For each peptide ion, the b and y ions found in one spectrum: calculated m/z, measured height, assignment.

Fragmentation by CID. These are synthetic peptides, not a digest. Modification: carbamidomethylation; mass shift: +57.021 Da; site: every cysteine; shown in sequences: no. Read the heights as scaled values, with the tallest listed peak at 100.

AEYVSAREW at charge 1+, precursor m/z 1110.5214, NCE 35
334.140   1% = y2,
364.150   5% = b3,
463.219   3% = b4,
490.241   2% = y3,
550.251   1% = b5,
561.278   3% = y4,
621.288   2% = b6,
648.310   3% = y5,
747.378   4% = y6,
777.389   28% = b7,
906.432   27% = b8,
910.442   100% = y7,
1039.484   1% = y8

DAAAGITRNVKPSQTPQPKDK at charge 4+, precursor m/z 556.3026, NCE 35
187.071   5% = b2,
238.138   1% = y6(3+),
244.147   1% = y4(2+),
258.108   4% = b3,
262.140   1% = y2,
271.820   1% = y7(3+),
308.177   1% = y5(2+),
314.507   1% = y8(3+),
329.146   1% = b4,
343.517   1% = y9(3+),
356.703   2% = y6(2+),
366.540   1% = b11(3+),
375.868   1% = y10(3+),
378.704   1% = b8(2+),
386.167   1% = b5,
390.235   1% = y3,
407.227   1% = y7(2+),
418.566   1% = y11(3+),
435.725   1% = b9(2+),
451.589   1% = y12(3+),
470.588   1% = b14(3+),
471.256   1% = y8(2+),
485.259   1% = b10(2+),
487.287   5% = y4,
499.251   2% = b6,
504.271   1% = b15(3+),
514.772   1% = y9(2+),
536.622   2% = b16(3+),
541.637   2% = y14(3+),
549.307   1% = b11(2+),
563.299   4% = y10(2+),
575.320   2% = y15(3+),
579.308   1% = b17(3+),
597.833   1% = b12(2+),
600.299   1% = b7,
611.659   1% = b18(3+),
613.015   4% = y16(3+),
615.346   1% = y5,
627.346   2% = y11(2+),
632.022   31% = y17(3+),
641.349   2% = b13(2+),
654.357   3% = b19(3+),
655.701   47% = y18(3+),
676.880   1% = y12(2+),
679.380   100% = y19(3+),
692.699   16% = b20(3+),
703.059   2% = y20(3+),
705.378   2% = b14(2+),
712.399   6% = y6,
733.902   1% = y13(2+),
755.902   4% = b15(2+),
756.400   4% = b8,
804.429   1% = b16(2+),
813.446   1% = y7,
862.476   1% = y15(2+),
868.458   1% = b17(2+),
870.443   1% = b9,
916.984   1% = b18(2+),
919.018   1% = y16(2+),
941.505   1% = y8,
947.529   1% = y17(2+),
969.511   2% = b10,
1018.566   1% = y19(2+),
1028.537   1% = y9,
1038.545   1% = b20(2+),
1054.085   1% = y20(2+),
1097.606   1% = b11,
1125.590   1% = y10,
1253.685   1% = y11

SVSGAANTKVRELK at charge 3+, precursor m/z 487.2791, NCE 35
147.113   1% = y1,
187.108   14% = b2,
195.123   1% = y3(2+),
260.197   5% = y2,
274.140   2% = b3,
322.708   1% = y5(2+),
331.161   1% = b4,
402.198   1% = b5,
408.714   1% = b9(2+),
473.235   1% = b6,
494.301   1% = y8(2+),
545.341   1% = y4,
587.278   1% = b7,
593.849   12% = y11(2+),
600.820   7% = b12(2+),
637.365   100% = y12(2+),
644.409   1% = y5,
657.362   2% = b13(2+),
686.899   1% = y13(2+),
688.326   1% = b8,
772.504   1% = y6,
816.421   1% = b9,
873.552   1% = y7,
915.489   1% = b10,
987.595   1% = y8,
1058.632   1% = y9,
1129.669   1% = y10,
1186.690   1% = y11

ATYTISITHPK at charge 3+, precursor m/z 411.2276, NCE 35
147.113   2% = y1,
173.092   10% = b2,
191.116   1% = y3(2+),
241.640   1% = y4(2+),
244.166   3% = y2,
298.182   3% = y5(2+),
336.155   1% = b3,
341.698   5% = y6(2+),
381.224   3% = y3,
398.240   5% = y7(2+),
437.203   1% = b4,
448.764   5% = y8(2+),
482.272   7% = y4,
530.295   100% = y9(2+),
543.285   6% = b10(2+),
550.287   1% = b5,
580.819   12% = y10(2+),
595.356   4% = y5,
637.319   1% = b6,
682.388   4% = y6,
750.403   1% = b7,
795.472   1% = y7,
896.520   1% = y8,
988.510   1% = b9

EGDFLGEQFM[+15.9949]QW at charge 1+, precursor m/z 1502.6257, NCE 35
480.191   6% = y3,
562.251   2% = b5,
619.272   1% = b6,
627.260   14% = y4,
748.315   4% = b7,
755.318   26% = y5,
876.373   25% = b8,
884.361   5% = y6,
941.382   54% = y7,
1023.442   33% = b9,
1054.466   37% = y8,
1170.477   40% = b10,
1201.535   36% = y9,
1298.536   100% = b11,
1316.562   13% = y10,
1373.583   8% = y11

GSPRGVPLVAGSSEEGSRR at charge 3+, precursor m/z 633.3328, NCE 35
175.119   1% = y1,
209.630   1% = y3(2+),
228.122   1% = b5(2+),
238.140   41% = y4(2+),
242.114   1% = b3,
302.662   41% = y5(2+),
326.182   7% = b7(2+),
331.220   2% = y2,
367.183   7% = y6(2+),
382.724   10% = b8(2+),
398.215   11% = b4,
410.699   12% = y7(2+),
418.252   18% = y3,
432.259   11% = b9(2+),
454.215   17% = y8(2+),
455.236   7% = b5,
467.777   10% = b10(2+),
475.274   11% = y4,
482.726   14% = y9(2+),
496.288   14% = b11(2+),
518.244   24% = y10(2+),
539.804   6% = b12(2+),
554.305   27% = b6,
567.779   12% = y11(2+),
583.320   4% = b13(2+),
604.316   15% = y5,
624.321   90% = y12(2+),
647.841   3% = b14(2+),
651.357   3% = b7,
672.847   78% = y13(2+),
712.362   6% = b15(2+),
722.381   13% = y14(2+),
733.359   6% = y6,
750.892   100% = y15(2+),
764.441   48% = b8,
784.389   1% = b17(2+),
820.391   21% = y7,
828.942   3% = y16(2+),
862.440   95% = b18(2+),
863.510   72% = b9,
877.469   2% = y17(2+),
907.423   7% = y8,
934.547   17% = b10,
964.444   9% = y9,
991.568   9% = b11,
1035.481   5% = y10,
1078.600   3% = b12,
1134.550   2% = y11,
1165.632   2% = b13,
1294.675   12% = b14,
1423.718   14% = b15,
1443.755   1% = y14,
1480.739   1% = b16,
1500.776   1% = y15,
1567.771   1% = b17

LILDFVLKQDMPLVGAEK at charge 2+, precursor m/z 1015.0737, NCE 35
340.259   5% = b3,
347.193   4% = y3,
404.214   40% = y4,
455.286   11% = b4,
480.247   5% = y9(2+),
503.282   16% = y5,
544.276   6% = y10(2+),
593.348   5% = b10(2+),
602.355   10% = b5,
608.324   6% = y11(2+),
616.366   10% = y6,
701.423   50% = b6,
707.394   8% = b12(2+),
713.419   78% = y7,
714.400   16% = y13(2+),
787.934   45% = y14(2+),
813.470   13% = b14(2+),
814.507   40% = b7,
844.460   93% = y8,
845.448   19% = y15(2+),
901.990   58% = y16(2+),
942.021   33% = b17(2+),
942.602   26% = b8,
958.532   27% = y17(2+),
959.487   63% = y9,
1070.661   73% = b9,
1087.545   100% = y10,
1185.688   76% = b10,
1215.640   90% = y11,
1316.728   54% = b11,
1328.724   85% = y12,
1413.781   6% = b12,
1427.793   33% = y13,
1526.865   15% = b13,
1574.861   9% = y14,
1625.933   43% = b14,
1682.955   7% = b15,
1689.888   5% = y15,
1753.992   12% = b16,
1802.972   3% = y16,
1883.035   14% = b17

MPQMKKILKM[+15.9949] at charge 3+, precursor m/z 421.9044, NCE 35
166.053   1% = y1,
204.120   1% = y3(2+),
229.101   1% = b2,
260.662   1% = y4(2+),
294.148   1% = y2,
324.709   3% = y5(2+),
357.159   1% = b3,
372.698   3% = b6(2+),
388.757   1% = y6(2+),
407.232   2% = y3,
429.240   1% = b7(2+),
454.277   1% = y7(2+),
488.200   1% = b4,
518.306   3% = y8(2+),
520.316   2% = y4,
549.830   5% = b9(2+),
566.833   100% = y9(2+),
616.295   1% = b5,
648.411   1% = y5,
744.390   1% = b6,
776.506   1% = y6,
857.474   1% = b7,
907.547   1% = y7,
970.558   1% = b8,
1035.605   1% = y8

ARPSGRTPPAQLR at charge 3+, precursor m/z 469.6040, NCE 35
163.103   1% = b3(2+),
175.119   13% = y1,
206.619   1% = b4(2+),
208.634   1% = y3(2+),
228.146   10% = b2,
235.130   36% = b5(2+),
244.153   3% = y4(2+),
288.203   2% = y2,
313.180   25% = b6(2+),
325.198   1% = b3,
341.206   17% = y6(2+),
363.704   11% = b7(2+),
391.730   10% = y7(2+),
412.230   10% = b4,
416.262   6% = y3,
460.757   100% = b9(2+),
469.252   1% = b5,
469.780   1% = y8(2+),
487.299   7% = y4,
496.275   5% = b10(2+),
498.291   4% = y9(2+),
541.807   5% = y10(2+),
560.305   17% = b11(2+),
584.352   16% = y5,
590.333   82% = y11(2+),
616.847   20% = b12(2+),
625.353   4% = b6,
668.384   2% = y12(2+),
681.404   25% = y6,
782.452   10% = y7,
823.453   1% = b8